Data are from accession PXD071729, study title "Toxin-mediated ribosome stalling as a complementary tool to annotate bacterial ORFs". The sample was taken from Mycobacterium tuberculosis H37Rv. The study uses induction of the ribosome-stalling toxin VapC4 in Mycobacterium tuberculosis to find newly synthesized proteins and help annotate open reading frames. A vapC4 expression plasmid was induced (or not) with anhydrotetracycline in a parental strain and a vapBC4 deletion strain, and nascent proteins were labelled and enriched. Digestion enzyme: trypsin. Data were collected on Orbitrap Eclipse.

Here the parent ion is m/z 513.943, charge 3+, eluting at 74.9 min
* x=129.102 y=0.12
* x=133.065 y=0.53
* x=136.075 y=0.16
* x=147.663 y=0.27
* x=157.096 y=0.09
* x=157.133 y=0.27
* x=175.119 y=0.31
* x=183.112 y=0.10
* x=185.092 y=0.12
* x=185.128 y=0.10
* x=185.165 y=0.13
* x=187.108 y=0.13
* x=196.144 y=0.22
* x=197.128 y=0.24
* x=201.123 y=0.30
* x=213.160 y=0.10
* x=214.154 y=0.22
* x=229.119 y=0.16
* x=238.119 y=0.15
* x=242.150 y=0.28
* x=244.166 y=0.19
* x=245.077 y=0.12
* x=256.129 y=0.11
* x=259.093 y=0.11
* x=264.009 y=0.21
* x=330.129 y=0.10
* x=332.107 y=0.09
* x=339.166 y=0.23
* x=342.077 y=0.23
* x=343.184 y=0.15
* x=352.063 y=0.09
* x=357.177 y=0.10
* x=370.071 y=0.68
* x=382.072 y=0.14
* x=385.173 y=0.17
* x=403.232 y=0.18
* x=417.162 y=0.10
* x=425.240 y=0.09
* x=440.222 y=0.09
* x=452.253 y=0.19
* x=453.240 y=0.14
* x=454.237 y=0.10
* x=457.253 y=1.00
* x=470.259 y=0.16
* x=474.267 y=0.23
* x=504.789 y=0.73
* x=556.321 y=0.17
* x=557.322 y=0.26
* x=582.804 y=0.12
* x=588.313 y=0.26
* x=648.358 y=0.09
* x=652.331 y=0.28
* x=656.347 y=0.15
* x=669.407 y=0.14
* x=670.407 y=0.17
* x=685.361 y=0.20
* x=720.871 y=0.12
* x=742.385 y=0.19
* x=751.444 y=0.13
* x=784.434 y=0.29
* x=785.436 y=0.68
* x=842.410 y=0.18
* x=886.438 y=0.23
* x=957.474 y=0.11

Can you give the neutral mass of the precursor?
With 1.00728 as the proton mass, (m/z − 1.00728) × 3 = 1538.807 Da.

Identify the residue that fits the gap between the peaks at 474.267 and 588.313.
The two peaks differ by 114.046; this matches asparagine (N), residue mass 114.043.

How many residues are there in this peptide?
Peptide length = 15 residues.

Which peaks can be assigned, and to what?
175.119 -> y1, 201.123 -> a2, 229.119 -> b2, 242.150 -> internal IAG, 343.184 -> y6++, 403.232 -> y3, 452.253 -> b4-H2O, 453.240 -> b4-NH3, 470.259 -> b4, 474.267 -> y4, 588.313 -> y5, 656.347 -> y13++, 685.361 -> y6, 742.385 -> y7, 886.438 -> y9, 957.474 -> y10

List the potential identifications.
EVLQIAGSGPNALDR
Est. probability: 0.90
Other contenders: EVQLIAGSGPNALDR, probability 0.05
The order of two neighbouring residues is in doubt.

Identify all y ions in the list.
y1, y3, y4, y5, y6, y7, y9, y10 and y13.

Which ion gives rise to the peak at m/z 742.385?
For m/z 742.385, the assignment is y7: the last 7 residues (GPNALDR), charge 1+.

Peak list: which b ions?
b2 and b4.

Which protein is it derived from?
Long-chain-fatty-acid--CoA ligase FadD15 (fadD15, O53521), residues 144 to 158.